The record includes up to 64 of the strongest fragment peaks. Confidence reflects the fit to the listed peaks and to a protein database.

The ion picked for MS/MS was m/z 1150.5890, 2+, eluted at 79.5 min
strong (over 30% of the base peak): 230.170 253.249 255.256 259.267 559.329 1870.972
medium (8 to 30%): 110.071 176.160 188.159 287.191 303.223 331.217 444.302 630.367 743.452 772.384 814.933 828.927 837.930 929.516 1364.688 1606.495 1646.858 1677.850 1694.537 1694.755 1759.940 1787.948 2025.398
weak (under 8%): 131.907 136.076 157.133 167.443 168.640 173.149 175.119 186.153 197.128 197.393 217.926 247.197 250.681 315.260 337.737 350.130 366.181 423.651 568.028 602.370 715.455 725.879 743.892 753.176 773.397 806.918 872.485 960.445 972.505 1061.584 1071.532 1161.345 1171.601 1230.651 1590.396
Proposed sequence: [TMT6plex]-TLDAIEGHVLGESTLM[Oxidation]AIY with a sodium ion in place of a proton (+21.982 Da) (unlocalised)
ID confidence: 90%
Organism: Pisum sativum
What each peak is:
331.217,b1
444.302,b2
559.329,b3
630.367,b4
743.452,b5
872.485,b6
929.516,b7
743.892,b12^2
837.930,b14^2
1787.948,b15
1071.532,y10-CH4SO
1364.688,y13-CH4SO
1677.850,y16-CH4SO
828.927,b14-H2O^2
1870.972,b16-CH4SO
303.223,a1
602.370,a4
715.455,a5
1759.940,a15
110.071,imm. H
136.076,imm. Y
230.170,whole tag

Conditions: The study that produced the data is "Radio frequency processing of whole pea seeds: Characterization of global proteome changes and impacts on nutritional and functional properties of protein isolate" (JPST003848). Taxonomy: Lathyrus oleraceus subsp. oleraceus. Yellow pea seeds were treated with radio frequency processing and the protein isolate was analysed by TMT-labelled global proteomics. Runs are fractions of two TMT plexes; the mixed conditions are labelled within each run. Digestion enzyme: trypsin. Instrument: Q Exactive.